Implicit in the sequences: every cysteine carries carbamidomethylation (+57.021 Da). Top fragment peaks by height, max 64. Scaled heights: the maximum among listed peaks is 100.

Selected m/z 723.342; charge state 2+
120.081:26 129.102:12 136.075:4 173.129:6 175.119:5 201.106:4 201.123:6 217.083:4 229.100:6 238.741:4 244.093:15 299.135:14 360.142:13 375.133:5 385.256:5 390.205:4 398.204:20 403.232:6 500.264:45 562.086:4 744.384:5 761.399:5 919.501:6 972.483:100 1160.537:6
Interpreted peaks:
* 175.12 = y1
* 500.26 = y4
* 744.38 = y6
* 972.48 = y8
* 1160.54 = y10
* 129.10 = a2
* 201.11 = internal MP-CO
* 229.10 = internal MP
* 244.09 = internal GEG
* 360.14 = internal MPM
* 375.13 = internal GEGM
Possible sequences:
* VGEGMPMMIPPMR - 0.90
Molecular formula: C61H104N16O16S4
Bond coverage: 5 of 12
Protein: TldD/PmbA family protein (CCNA_02915, A0A0H3CB00)
Location: 416-428
Taxon: Caulobacter vibrioides
Observed mass: 1444.669 Da

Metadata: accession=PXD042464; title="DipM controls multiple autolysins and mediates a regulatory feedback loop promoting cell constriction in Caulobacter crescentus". The sample under study is from Caulobacter vibrioides. Proteins were subjected to digestion with trypsin. Fragmentation: HCD; instrument: Q Exactive Plus.